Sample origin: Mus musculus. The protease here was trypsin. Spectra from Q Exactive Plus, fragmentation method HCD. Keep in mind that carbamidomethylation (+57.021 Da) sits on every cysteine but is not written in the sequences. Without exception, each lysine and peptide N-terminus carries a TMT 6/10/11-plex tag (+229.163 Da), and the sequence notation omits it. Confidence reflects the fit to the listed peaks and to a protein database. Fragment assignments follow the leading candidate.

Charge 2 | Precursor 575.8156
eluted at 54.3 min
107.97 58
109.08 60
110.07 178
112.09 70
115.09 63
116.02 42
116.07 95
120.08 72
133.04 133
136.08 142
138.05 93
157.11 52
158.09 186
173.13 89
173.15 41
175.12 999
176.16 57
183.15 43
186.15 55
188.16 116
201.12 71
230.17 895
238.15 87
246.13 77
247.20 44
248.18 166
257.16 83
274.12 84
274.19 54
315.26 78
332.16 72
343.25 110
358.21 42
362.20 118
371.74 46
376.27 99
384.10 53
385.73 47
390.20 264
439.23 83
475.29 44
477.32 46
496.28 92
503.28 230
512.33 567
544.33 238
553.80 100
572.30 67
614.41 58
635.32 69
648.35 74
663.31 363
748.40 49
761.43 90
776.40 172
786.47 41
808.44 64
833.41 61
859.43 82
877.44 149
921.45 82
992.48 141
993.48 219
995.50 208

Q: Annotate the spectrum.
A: 175.12 = y1 | 274.19 = y2 | 648.35 = y5 | 761.43 = y6 | 390.20 = b1 | 503.28 = b2 | 663.31 = b3 | 776.40 = b4 | 877.44 = b5 | 157.11 = y1-H2O | 158.09 = y1-NH3 | 257.16 = y2-NH3 | 358.21 = y3-NH3 | 859.43 = b5-H2O | 362.20 = a1 | 475.29 = a2 | 635.32 = a3 | 748.40 = a4 | 112.09 = imm(R-NH3) | 133.04 = imm(C(cam)) | 230.17 = whole tag

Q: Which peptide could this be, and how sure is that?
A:
1. CICITVR - secure

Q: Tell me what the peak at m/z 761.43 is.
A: That's y6 at m/z 761.43, in other words the last 6 residues (ICITVR), charge 1+.

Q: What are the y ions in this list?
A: y1, y2, y5 and y6.